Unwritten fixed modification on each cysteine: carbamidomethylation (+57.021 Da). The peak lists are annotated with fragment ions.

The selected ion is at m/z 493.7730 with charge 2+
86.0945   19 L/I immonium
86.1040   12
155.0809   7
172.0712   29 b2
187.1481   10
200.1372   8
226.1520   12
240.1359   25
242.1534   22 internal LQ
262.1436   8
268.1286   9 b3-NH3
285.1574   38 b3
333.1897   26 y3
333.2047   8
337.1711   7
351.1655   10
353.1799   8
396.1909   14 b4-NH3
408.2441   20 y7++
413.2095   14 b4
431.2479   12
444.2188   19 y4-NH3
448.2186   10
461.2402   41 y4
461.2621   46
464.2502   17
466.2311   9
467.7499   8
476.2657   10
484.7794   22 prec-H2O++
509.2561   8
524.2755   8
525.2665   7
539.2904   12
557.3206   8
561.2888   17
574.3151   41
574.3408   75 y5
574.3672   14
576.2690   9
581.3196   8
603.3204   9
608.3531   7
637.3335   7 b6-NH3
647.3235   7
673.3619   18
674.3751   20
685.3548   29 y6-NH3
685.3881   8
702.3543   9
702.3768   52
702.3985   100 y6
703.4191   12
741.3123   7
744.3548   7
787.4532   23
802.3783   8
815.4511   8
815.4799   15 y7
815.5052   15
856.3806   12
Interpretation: GNLQLQGTR (99%)
PTMs: none
Formula: C40H71N15O14
Theoretical neutral mass: 985.5305 Da
Mass error: +1.0 ppm
Intensity explained: 46%
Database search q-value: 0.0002
Observed mass: 985.531 Da
Stretches of unproven order: G1-N2, G7-R9

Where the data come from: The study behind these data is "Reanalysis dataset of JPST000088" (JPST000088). Source species: Homo sapiens. Raw data were re-searched with three search engines and a combined score under target-decoy FDR control. Runs are repeated analyses of the same fibroblast line, with no experimental groups. Cleaved with trypsin. Mass spectrometer: TripleTOF 5600.